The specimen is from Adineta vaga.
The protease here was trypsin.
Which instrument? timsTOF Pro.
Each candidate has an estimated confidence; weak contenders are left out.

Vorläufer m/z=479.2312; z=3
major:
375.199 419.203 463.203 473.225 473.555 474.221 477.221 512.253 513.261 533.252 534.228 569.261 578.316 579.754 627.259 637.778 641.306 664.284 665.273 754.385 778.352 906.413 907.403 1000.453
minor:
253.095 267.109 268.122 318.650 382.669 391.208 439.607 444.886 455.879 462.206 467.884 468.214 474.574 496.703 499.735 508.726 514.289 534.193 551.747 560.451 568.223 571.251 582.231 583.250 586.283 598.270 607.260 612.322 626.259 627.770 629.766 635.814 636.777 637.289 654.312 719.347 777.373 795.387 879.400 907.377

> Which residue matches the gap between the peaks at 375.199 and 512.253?
A difference of 137.054 is observed; it matches histidine (H), residue mass 137.059.

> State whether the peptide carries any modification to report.
Negative.

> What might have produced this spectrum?
QGIHDMLEHGGNK
P(correct): 0.99
Other candidates: none

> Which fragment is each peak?
internal HD at 253.095; internal EH at 267.109; y4 at 375.199; b4-NH3 at 419.203; p-H2O³⁺ at 473.225; p-NH3³⁺ at 473.555; y5 at 512.253; b5-H2O at 533.252; b5-NH3 at 534.228; y10²⁺ at 569.261; b11-NH3²⁺ at 579.754; b12-NH3²⁺ at 636.777; y6 at 641.306; y12²⁺ at 654.312; b6-H2O at 664.284; b6-NH3 at 665.273; y7 at 754.385; b7-H2O at 777.373; b7-NH3 at 778.352; b7 at 795.387; b8-H2O at 906.413; b8-NH3 at 907.403; y9 at 1000.453

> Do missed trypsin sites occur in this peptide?
Missed cleavages: none.

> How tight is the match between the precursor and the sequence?
The calculated m/z comes out at 479.2297, for an error of +3.0 ppm.